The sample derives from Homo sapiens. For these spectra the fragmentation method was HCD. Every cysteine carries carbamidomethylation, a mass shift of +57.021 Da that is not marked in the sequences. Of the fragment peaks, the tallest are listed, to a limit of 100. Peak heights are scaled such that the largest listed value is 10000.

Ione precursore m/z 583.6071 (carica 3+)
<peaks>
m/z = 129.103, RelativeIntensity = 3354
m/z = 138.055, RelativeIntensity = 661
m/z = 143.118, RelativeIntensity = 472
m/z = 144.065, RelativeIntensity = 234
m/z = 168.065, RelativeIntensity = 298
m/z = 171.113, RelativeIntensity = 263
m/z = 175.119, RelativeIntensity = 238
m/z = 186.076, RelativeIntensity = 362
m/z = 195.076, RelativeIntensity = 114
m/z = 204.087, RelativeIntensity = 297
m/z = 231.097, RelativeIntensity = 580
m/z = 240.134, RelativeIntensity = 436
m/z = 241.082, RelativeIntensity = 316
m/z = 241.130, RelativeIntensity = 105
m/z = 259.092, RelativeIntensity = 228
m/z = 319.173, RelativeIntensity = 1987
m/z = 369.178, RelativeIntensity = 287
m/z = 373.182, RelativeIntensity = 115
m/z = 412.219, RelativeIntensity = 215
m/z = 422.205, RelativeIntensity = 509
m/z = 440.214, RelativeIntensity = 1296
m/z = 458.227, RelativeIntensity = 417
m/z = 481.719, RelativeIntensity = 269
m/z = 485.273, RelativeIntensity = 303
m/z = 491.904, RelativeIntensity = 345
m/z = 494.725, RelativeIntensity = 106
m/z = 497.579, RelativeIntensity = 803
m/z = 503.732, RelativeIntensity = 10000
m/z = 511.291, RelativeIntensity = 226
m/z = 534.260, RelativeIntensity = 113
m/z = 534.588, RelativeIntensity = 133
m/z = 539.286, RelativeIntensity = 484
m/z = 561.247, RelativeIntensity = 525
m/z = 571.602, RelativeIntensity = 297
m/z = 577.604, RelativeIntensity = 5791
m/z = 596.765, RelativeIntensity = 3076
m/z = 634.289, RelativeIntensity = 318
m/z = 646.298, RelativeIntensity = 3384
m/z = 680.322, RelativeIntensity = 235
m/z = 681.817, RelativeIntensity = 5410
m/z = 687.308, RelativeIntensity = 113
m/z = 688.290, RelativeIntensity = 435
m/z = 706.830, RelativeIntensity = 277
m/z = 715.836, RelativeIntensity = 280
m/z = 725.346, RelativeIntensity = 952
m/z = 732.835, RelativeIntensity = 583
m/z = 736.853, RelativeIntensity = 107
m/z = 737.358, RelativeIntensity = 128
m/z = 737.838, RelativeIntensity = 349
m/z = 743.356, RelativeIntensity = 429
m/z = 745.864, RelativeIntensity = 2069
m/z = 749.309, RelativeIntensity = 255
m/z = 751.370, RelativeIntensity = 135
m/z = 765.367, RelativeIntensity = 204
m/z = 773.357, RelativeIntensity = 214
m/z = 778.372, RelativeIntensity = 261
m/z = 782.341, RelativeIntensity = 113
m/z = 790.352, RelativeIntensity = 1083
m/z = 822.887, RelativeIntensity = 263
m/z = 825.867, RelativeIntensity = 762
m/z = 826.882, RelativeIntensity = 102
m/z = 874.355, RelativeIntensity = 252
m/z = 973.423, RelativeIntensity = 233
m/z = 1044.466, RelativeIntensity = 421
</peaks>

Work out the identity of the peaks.
175.119 is y1, 319.173 is y3, 634.289 is y6, 749.309 is y7, 503.732 is y9²⁺, 561.247 is y10²⁺, 596.765 is y11²⁺, 646.298 is y12²⁺, 681.817 is y13²⁺, 745.864 is y14²⁺, 497.579 is y14³⁺, 259.092 is b2, 458.227 is b4, 743.356 is b7, 715.836 is b13²⁺, 494.725 is y9-H2O²⁺, 736.853 is y14-H2O²⁺, 737.358 is y14-NH3²⁺, 241.082 is b2-H2O, 369.178 is b3-H2O, 440.214 is b4-H2O, 539.286 is b5-H2O, 725.346 is b7-H2O, 706.830 is b13-H2O²⁺, 231.097 is a2, 577.604 is p-H2O³⁺, 143.118 is int AV-CO, 171.113 is int AV, 373.182 is int DTR

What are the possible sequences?
EEKAVADTRDQ[Deamidated]ADGSR (0.99)